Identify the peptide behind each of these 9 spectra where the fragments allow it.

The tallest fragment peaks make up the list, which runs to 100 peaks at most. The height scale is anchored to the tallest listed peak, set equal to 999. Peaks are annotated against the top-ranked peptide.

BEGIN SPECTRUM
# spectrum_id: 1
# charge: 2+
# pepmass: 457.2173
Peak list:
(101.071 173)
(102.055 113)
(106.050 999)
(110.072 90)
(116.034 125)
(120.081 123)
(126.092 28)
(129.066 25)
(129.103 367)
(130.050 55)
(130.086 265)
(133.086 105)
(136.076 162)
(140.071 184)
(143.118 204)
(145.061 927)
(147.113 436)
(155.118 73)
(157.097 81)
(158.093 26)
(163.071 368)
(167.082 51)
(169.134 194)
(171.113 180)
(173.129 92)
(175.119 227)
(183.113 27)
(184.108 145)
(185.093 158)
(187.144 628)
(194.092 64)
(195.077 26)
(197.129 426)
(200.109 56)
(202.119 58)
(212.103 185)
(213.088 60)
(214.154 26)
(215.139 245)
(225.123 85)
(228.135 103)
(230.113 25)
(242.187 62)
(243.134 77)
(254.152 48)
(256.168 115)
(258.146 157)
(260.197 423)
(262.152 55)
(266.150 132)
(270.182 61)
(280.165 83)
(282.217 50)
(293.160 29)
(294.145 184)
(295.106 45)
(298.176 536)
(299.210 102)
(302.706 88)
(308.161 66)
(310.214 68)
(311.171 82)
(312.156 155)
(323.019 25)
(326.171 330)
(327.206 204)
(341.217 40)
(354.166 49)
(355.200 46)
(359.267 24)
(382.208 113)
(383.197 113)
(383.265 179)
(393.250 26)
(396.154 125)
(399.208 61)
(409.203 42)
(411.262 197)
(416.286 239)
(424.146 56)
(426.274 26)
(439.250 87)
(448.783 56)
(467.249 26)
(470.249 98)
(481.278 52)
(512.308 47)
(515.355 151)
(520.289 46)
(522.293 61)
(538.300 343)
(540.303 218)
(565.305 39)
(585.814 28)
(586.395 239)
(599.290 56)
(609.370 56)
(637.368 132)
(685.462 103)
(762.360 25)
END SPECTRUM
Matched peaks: y1 +S = 106.050, y2 +G = 163.071, b2 +TL = 215.139, b3 +T[Phospho] = 396.154, y2-H2O = 145.061, y3-H2O = 258.146, b2-H2O = 197.129, b3-H3PO4 = 298.176, b4-H3PO4 = 411.262, b5-H3PO4 = 540.303, a2 = 187.144, internal T[Phospho]LE = 424.146, imm E = 102.055
Peptide call: TLT[Phospho]LELGS - 70% / T[Phospho]LTLELGS - 25%
These differ only in where the modification sits.

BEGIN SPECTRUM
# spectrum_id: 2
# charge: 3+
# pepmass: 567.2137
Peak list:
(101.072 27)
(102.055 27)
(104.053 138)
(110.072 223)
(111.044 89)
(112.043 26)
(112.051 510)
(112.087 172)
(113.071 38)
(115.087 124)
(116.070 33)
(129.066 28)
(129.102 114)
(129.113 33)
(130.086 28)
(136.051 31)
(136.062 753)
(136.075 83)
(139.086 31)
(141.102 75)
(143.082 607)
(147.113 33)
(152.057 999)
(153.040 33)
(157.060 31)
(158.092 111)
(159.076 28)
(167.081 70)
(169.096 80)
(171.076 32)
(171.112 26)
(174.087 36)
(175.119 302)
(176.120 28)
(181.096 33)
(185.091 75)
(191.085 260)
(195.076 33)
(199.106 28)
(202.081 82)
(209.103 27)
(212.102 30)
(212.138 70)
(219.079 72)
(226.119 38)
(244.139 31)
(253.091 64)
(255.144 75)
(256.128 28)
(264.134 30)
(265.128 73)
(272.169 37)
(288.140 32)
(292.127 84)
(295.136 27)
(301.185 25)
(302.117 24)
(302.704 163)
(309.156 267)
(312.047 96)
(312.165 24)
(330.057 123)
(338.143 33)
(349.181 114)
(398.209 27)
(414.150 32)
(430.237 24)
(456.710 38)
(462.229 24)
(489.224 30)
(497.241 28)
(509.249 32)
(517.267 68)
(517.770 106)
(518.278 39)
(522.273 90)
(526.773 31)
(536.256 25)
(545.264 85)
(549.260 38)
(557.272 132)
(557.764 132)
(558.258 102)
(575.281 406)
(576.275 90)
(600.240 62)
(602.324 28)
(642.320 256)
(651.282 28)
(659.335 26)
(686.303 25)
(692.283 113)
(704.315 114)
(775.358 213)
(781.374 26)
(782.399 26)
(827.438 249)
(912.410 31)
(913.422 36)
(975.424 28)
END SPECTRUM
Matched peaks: y1 +R = 175.119, y3 +SS = 349.181, y5 +PE = 575.281, y5++ = 288.140, y6 +E = 704.315, y7 +A = 775.358, y8 +H = 912.410, y8++ = 456.710, y11++ +GDD = 600.240, b2 +SM = 219.079, y1-NH3 = 158.092, y2-H2O = 244.139, y5-H2O = 557.272, y5-NH3 = 558.258, y6-H2O = 686.303, y13-H3PO4++ = 692.283, b3-H3PO4 = 302.117, b8-H3PO4++ = 414.150, a2 = 191.085, internal HAE = 338.143, imm E = 102.055, imm M = 104.053, imm H = 110.072, imm R-NH3 = 112.087, imm R = 129.113, y1 M+1 = 176.120
Peptide call: SMT[Phospho]TGDDHAEPESSR - 75% / SMTT[Phospho]GDDHAEPESSR - 20%
These differ only in where the modification sits.

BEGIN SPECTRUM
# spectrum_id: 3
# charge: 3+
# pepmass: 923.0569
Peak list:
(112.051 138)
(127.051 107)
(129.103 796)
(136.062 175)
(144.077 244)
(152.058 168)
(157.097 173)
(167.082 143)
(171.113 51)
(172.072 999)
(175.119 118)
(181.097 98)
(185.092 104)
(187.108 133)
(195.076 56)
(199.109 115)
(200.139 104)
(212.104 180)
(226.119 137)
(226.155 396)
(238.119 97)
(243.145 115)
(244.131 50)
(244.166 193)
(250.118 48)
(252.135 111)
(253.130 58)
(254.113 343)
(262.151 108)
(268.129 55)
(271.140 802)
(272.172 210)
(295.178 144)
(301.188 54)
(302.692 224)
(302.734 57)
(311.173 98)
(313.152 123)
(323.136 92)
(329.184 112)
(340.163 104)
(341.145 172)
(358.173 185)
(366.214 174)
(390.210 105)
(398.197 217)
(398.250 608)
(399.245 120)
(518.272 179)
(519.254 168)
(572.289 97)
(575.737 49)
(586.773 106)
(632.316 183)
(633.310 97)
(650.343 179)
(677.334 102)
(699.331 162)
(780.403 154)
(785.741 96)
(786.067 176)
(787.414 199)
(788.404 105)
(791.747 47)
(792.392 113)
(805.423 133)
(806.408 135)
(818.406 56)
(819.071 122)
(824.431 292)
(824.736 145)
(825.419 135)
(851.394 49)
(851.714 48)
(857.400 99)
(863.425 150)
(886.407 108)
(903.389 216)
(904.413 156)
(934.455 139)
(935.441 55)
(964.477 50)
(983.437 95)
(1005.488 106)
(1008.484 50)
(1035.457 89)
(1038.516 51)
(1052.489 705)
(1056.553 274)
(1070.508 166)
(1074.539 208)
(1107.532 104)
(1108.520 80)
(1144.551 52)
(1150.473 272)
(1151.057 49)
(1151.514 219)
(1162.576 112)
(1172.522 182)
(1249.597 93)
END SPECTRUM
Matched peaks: y1 +R = 175.119, y2 +S = 262.151, y3 +Q = 390.210, y5 +GA = 518.272, y6 +N = 632.316, b2 +NG = 172.072, b3 +V = 271.140, b4 +S = 358.173, y9-H3PO4 = 886.407, y11-H3PO4 = 1150.473, y11-H3PO4++ = 575.737, b3-H2O = 253.130, b3-NH3 = 254.113, b4-H2O = 340.163, b4-NH3 = 341.145, a2 = 144.077, a3 = 243.145, internal GVS-H2O = 226.119, internal GVS = 244.131
Peptide call: NGVSPTTGANYTEKVPS[Phospho]NGT[Phospho]NGAQSR - 60% / NGVSPTTGANYT[Phospho]EKVPS[Phospho]NGTNGAQSR - 5% / NGVSPTTGANY[Phospho]TEKVPS[Phospho]NGTNGAQSR - 5% / NGVSPTT[Phospho]GANYTEKVPS[Phospho]NGTNGAQSR - 5%
These differ only in where the modification sits.

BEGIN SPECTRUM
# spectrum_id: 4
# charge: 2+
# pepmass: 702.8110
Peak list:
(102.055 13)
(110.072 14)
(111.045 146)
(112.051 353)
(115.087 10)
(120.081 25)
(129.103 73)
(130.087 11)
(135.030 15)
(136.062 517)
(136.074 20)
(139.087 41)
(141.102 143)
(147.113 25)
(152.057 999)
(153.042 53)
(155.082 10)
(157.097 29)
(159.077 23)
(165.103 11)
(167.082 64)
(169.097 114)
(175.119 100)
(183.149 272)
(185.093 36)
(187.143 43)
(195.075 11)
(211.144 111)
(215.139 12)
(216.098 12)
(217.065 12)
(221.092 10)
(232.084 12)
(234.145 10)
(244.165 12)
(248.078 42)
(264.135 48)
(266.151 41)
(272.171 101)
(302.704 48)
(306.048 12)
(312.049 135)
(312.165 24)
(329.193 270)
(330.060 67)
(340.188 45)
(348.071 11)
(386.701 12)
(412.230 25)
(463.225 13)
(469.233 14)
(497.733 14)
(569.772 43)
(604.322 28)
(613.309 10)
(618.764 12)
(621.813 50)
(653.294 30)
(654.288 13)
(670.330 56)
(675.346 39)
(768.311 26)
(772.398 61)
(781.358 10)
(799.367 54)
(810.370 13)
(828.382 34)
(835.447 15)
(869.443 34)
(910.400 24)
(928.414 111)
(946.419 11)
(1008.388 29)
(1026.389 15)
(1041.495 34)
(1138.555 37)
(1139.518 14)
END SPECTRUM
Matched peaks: y1 +R = 175.119, y3 +PG = 329.193, y7 = 768.311, y9 +EE = 1026.389, y11++ +PI = 618.764, y12++ +A = 654.288, b2 +PA = 169.097, b3 +P = 266.151, b8 = 781.358, y3-NH3 = 312.165, y4-H3PO4 = 412.230, y6-H3PO4 = 613.309, y7-H3PO4 = 670.330, y8-H3PO4 = 799.367, y9-H3PO4 = 928.414, y9-H2O = 1008.388, y10-H3PO4 = 1041.495, y11-H3PO4 = 1138.555, y11-H3PO4++ = 569.772, a2 = 141.102, internal PIE = 340.188, internal PIEE = 469.233, imm E = 102.055
Peptide call: PAPIEEGSNT[Phospho]PGR - 85% / PAPIEEGS[Phospho]NTPGR - 15%
These differ only in where the modification sits.

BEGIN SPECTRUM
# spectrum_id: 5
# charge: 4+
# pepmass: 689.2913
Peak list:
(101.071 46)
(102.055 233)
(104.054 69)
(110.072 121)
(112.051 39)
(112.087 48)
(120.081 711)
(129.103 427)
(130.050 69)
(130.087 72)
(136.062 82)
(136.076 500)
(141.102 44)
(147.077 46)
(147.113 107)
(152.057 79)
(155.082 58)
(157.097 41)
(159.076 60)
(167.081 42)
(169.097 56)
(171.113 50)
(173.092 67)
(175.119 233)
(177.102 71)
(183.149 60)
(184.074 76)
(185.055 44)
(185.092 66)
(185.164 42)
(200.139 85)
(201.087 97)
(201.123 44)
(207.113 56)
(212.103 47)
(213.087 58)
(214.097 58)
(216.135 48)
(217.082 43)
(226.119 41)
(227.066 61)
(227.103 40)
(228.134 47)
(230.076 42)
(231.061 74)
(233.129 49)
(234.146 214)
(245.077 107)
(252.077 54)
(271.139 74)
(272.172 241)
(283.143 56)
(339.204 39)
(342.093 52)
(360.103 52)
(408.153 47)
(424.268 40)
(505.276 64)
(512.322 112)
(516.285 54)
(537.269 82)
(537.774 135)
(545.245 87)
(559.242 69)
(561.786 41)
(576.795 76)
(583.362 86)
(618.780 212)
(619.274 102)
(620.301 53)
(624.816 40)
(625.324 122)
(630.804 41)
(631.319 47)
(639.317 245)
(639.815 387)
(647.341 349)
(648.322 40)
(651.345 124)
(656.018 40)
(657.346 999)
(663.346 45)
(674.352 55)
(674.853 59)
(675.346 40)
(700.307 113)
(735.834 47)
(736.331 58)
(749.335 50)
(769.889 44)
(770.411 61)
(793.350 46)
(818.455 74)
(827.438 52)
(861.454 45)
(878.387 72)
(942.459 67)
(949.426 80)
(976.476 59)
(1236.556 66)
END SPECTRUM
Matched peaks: y1 +K = 147.113, y2 +S = 234.146, y4 +RD = 505.276, y4+++ = 169.097, y5 +D = 620.301, y6 +E = 749.335, y7 +E = 878.387, y8 +A = 949.426, b5 = 512.322, b6 +A = 583.362, b8 +ED = 827.438, b9 +D = 942.459, y1-H2O = 129.103, y1-NH3 = 130.087, y2-H2O = 216.135, y10-H3PO4++ = 545.245, y11-H3PO4 = 1236.556, y11-H3PO4++ = 618.780, y12-H3PO4++ = 700.307, y13-H3PO4++ = 735.834, y14-H3PO4++ = 793.350, b3-NH3 = 339.204, internal GVA = 228.134, internal NGV = 271.139, internal EDD-H2O = 342.093, internal EDD = 360.103, imm E = 102.055, imm R-NH3 = 112.087, imm F = 120.081, imm Y = 136.076, y13-H3PO4++ M+1 = 736.331
Peptide call: KLNGVAEDDEDAYFS[Phospho]AAEEDRDSK - 99%

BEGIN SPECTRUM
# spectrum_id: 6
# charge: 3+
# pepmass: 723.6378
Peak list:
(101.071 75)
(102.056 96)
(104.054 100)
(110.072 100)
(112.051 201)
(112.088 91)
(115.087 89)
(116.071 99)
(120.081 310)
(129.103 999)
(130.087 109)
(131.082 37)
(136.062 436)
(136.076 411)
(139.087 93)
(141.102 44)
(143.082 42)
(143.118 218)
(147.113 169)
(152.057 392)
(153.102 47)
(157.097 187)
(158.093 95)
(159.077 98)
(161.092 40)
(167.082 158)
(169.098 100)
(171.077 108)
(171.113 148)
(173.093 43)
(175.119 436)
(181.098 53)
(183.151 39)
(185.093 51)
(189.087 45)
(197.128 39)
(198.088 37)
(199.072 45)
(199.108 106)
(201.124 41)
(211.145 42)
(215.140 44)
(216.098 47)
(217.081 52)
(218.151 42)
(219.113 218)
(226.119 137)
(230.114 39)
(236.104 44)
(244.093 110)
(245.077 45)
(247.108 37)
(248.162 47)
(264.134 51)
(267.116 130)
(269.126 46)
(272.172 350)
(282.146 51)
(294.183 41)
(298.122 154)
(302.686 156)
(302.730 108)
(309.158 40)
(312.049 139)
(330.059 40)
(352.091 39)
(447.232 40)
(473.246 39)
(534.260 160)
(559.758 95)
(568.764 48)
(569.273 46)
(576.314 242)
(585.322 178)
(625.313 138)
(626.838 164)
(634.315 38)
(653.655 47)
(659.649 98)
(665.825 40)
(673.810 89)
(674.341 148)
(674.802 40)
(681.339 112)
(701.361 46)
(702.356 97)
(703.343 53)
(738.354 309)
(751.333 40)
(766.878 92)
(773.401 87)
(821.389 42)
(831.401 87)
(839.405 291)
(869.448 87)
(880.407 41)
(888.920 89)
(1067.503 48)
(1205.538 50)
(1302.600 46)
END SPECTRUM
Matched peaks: y1 +R = 175.119, y4 +NTG = 447.232, y5 +S = 534.260, y6 +F = 681.339, y7 +G = 738.354, y8 +T = 839.405, y10 +PM = 1067.503, b2 +GV = 157.097, b8 = 751.333, y1-NH3 = 158.093, y8-H2O = 821.389, y11-H3PO4++ = 568.764, b2-H2O = 139.087, b3-H2O = 226.119, a2 = 129.103, internal TGG-H2O = 198.088, internal TGG = 216.098, internal GGE = 244.093, internal PSS[Phospho] = 352.091, imm E = 102.056, imm M = 104.054, imm R-NH3 = 112.088, imm F = 120.081, imm Y = 136.076
Peptide call: GVSTGGEYPSS[Phospho]PMTGFSNTGR - 90% / GVSTGGEYPS[Phospho]SPMTGFSNTGR - 5%
These differ only in where the modification sits.

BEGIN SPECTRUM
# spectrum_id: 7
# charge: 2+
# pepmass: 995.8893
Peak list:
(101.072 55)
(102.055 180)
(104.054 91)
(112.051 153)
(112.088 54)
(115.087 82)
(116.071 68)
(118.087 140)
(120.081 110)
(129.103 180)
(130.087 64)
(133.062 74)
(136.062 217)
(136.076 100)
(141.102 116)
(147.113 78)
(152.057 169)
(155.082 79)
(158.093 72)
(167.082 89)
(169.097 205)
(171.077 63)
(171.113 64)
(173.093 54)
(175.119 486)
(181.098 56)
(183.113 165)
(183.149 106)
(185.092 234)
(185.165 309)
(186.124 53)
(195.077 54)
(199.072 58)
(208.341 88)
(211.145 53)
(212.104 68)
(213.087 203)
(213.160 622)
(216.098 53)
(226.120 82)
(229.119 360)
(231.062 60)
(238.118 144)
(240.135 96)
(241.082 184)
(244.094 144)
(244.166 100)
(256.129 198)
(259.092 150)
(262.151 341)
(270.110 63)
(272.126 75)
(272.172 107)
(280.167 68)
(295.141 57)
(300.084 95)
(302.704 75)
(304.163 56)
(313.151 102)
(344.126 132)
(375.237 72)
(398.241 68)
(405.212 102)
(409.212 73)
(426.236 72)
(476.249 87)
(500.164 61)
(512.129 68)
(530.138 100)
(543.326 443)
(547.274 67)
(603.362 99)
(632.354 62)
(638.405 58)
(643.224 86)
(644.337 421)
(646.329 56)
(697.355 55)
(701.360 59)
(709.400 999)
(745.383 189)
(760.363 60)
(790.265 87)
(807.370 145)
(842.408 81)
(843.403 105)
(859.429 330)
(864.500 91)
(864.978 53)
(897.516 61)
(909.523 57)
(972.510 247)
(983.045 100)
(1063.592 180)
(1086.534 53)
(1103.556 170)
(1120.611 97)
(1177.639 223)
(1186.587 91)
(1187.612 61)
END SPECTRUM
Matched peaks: y1 +R = 175.119, y2 +E = 304.163, y3 +T = 405.212, y4 +A = 476.249, y6 +PA = 644.337, y7 +T = 745.383, y8 +N = 859.429, y9 +L = 972.510, y10 +M = 1103.556, b2 +DD = 231.062, y1-NH3 = 158.093, y8-NH3 = 842.408, y10-NH3 = 1086.534, y11-CH4SO = 1186.587, b5-H3PO4 = 530.138, b6-H3PO4 = 643.224, b7-H3PO4 = 790.265, internal PAA = 240.135, internal NTP-H2O = 295.141, internal NTP = 313.151, internal LNTP = 426.236, imm E = 102.055, imm M = 104.054, imm R-NH3 = 112.088
Peptide call: DDDS[Phospho]DLM[Oxidation]MLNTPAATER - 99%

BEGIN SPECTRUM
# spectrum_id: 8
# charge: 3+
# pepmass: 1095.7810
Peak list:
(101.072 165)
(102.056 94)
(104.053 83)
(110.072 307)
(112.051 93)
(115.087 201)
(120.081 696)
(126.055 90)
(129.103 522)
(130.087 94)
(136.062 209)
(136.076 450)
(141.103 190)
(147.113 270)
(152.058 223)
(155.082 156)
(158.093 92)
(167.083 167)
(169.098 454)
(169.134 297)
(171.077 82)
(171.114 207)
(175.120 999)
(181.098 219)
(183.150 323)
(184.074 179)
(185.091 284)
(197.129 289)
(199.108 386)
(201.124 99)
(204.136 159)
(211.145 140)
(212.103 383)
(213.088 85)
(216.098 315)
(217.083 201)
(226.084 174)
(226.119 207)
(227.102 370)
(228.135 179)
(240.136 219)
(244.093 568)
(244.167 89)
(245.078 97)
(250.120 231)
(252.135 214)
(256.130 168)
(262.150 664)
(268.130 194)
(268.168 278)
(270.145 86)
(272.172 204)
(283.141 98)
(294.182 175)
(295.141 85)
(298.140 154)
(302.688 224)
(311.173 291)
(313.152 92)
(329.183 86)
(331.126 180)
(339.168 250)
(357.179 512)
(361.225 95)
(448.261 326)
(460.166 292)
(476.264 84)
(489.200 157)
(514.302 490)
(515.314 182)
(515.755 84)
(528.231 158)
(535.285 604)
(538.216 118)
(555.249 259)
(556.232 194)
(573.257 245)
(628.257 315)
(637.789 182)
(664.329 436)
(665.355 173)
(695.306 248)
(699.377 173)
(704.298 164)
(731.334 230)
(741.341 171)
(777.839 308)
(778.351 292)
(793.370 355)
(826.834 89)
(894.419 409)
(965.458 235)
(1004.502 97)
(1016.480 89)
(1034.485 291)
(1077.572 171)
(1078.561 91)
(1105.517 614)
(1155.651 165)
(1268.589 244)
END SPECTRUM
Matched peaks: y1 +R = 175.120, y2 +S = 262.150, y3 +V = 361.225, y5 +SS = 535.285, y6 +E = 664.329, y7 +E = 793.370, y8 +T = 894.419, y9 +A = 965.458, b2 +SE = 217.083, b3 +N = 331.126, b4 +E = 460.166, b5 +L = 573.257, b6 +M = 704.298, y1-NH3 = 158.093, y10-H3PO4 = 1034.485, y11-H3PO4 = 1105.517, y12-H3PO4 = 1268.589, b5-H2O = 555.249, b5-NH3 = 556.232, internal GAD = 244.093, internal NEL-H2O = 339.168, internal NEL = 357.179, imm E = 102.056, imm M = 104.053, imm Y = 136.076
Peptide call: SENELMSVLNGADEDNNSYAS[Phospho]ATEESSVSR - 99%

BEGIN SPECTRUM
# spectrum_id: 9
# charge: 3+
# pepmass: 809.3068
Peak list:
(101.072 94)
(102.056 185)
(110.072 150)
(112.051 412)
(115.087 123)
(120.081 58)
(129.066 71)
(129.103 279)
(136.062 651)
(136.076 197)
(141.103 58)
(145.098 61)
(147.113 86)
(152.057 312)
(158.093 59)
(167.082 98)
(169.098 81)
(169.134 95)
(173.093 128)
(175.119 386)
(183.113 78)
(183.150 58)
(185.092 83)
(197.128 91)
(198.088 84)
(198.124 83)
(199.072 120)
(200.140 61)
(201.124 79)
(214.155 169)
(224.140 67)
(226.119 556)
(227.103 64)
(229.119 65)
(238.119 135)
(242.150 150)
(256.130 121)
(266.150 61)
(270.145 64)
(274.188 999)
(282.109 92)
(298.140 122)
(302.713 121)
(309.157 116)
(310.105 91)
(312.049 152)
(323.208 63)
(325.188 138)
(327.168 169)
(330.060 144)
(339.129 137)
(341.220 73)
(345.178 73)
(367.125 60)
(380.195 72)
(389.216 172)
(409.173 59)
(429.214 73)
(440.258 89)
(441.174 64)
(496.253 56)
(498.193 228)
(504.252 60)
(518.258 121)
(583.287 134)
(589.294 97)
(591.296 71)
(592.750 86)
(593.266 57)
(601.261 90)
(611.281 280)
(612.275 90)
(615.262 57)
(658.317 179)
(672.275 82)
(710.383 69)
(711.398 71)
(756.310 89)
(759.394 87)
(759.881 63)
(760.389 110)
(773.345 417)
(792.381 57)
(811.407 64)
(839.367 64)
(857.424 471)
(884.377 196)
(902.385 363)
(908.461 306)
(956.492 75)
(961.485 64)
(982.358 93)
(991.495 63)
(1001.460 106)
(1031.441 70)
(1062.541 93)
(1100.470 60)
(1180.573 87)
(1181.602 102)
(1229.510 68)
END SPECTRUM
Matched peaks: y1 +R = 175.119, y2 +V = 274.188, y3 +D = 389.216, y4 +E = 518.258, y5 +A = 589.294, b4 = 441.174, b5 +G = 498.193, b6 +I = 611.281, b9 +YEQ = 1031.441, y1-NH3 = 158.093, y6-H3PO4 = 658.317, y7-H3PO4 = 773.345, y8-H3PO4 = 902.385, y8-H2O = 982.358, y9-H3PO4 = 1001.460, b2-H2O = 199.072, b6-H2O = 593.266, b10-H3PO4 = 1100.470, b11-H3PO4 = 1229.510, b11-H3PO4++ = 615.262, a6 = 583.287, imm Q = 101.072, imm E = 102.056, imm H = 110.072, imm Y = 136.076
Peptide call: DTSHGIYEQS[Phospho]EVEDS[Phospho]AEDVR - 99%

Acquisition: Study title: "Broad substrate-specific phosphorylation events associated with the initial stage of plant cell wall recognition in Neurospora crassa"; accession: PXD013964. Organism of origin: Neurospora crassa. Digestion was done with trypsin. Mass spectrometer used: Q Exactive.